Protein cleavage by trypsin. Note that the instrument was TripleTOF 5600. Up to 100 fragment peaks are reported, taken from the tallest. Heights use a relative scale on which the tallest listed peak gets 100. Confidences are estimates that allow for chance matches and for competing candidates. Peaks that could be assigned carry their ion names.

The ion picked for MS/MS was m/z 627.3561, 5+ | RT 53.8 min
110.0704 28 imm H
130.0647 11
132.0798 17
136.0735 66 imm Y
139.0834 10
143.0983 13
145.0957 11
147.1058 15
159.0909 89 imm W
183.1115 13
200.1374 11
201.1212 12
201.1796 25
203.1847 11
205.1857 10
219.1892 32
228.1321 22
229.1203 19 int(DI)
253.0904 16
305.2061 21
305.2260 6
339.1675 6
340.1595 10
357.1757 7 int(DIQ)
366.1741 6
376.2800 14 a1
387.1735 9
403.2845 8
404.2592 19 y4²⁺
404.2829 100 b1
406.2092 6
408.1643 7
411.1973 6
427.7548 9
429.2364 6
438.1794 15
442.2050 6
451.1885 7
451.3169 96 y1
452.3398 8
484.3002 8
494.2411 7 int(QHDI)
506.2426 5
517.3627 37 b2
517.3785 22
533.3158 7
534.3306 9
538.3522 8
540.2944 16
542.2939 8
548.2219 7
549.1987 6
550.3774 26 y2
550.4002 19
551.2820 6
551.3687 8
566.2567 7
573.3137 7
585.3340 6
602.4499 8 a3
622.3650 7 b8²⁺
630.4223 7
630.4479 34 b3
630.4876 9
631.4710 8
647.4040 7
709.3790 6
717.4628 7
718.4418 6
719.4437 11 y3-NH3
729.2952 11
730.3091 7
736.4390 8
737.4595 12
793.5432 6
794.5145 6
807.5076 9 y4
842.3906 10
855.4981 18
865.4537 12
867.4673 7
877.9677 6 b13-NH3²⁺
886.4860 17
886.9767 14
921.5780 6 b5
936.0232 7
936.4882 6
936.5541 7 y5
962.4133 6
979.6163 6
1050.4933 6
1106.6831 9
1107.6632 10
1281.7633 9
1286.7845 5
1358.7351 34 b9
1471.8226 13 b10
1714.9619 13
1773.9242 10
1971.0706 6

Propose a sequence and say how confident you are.
1. (+304.21)-VLLYQGQHDIQDGVVQVEAWVK(+304.21)	99%

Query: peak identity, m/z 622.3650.
m/z 622.3650 is due to b8²⁺, that is, the first 8 residues (VLLYQGQH), charge 2+.